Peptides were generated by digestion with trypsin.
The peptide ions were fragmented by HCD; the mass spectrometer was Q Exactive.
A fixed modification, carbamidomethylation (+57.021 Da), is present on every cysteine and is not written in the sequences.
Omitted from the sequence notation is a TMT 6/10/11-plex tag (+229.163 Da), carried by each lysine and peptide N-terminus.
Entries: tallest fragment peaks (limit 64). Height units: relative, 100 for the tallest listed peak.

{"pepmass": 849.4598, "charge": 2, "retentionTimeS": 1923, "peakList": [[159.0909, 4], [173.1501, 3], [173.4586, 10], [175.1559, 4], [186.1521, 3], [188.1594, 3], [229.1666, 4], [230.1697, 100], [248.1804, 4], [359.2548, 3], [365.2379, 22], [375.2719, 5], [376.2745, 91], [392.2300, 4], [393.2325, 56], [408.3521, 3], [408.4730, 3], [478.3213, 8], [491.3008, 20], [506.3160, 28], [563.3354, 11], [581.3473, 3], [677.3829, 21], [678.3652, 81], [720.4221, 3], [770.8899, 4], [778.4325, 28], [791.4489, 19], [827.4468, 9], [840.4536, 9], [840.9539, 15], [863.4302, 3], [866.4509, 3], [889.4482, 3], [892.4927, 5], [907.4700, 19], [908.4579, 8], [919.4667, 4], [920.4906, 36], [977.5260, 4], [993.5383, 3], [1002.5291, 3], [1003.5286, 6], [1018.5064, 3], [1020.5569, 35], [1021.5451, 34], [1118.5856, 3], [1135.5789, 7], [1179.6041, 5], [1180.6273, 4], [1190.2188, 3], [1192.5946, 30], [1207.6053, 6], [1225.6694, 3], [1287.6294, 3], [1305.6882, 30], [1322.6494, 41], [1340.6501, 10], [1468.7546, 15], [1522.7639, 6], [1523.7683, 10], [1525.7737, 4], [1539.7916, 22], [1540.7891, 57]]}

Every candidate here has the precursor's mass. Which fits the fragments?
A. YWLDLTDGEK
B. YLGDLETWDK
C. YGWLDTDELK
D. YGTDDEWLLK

Choice B, YLGDLETWDK. Matches among the b and y ions: 6 for A, 18 for B, 4 for C and 4 for D.

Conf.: 0.99
Fragment annotation:
y1: 376.2745
y2: 491.3008
y3: 677.3829
y4: 778.4325
y5: 907.4700
y6: 1020.5569
y7: 1135.5789
y8: 1192.5946
y9: 1305.6882
b1: 393.2325
b2: 506.3160
b3: 563.3354
b4: 678.3652
b5: 791.4489
b6: 920.4906
b7: 1021.5451
b8: 1207.6053
b9: 1322.6494
b7-18: 1003.5286
a1: 365.2379
a2: 478.3213
a6: 892.4927
a7: 993.5383
p-18^2+: 840.4536
p-17^2+: 840.9539
imm. W: 159.0909
intact tag: 230.1697